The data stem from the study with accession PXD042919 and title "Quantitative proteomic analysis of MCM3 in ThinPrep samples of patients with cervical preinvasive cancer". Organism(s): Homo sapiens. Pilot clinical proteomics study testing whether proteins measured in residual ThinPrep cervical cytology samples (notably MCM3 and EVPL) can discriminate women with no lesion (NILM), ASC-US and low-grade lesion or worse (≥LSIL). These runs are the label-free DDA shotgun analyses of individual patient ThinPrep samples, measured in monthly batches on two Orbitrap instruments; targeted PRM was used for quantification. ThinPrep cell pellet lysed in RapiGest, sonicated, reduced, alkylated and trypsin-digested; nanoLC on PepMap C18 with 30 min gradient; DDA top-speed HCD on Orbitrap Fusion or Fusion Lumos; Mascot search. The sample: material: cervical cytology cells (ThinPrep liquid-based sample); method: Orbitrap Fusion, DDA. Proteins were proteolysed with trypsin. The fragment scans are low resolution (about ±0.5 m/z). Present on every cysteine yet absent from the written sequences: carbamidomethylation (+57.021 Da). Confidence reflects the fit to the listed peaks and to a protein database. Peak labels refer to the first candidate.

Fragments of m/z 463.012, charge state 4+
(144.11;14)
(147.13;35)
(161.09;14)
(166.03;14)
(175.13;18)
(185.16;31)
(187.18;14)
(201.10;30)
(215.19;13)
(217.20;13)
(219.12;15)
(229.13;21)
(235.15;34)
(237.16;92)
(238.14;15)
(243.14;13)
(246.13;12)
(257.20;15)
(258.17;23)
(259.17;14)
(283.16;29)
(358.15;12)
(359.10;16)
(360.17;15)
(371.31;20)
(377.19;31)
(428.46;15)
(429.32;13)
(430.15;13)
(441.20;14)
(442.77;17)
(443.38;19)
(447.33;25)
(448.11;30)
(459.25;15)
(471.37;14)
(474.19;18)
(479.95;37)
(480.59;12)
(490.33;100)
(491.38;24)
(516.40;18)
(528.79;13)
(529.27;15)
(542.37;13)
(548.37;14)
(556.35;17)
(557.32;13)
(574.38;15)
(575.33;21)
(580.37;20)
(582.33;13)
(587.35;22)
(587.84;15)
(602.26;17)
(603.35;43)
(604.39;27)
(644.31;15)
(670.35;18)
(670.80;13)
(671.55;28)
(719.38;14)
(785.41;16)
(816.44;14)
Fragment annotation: none
Assignment: unknown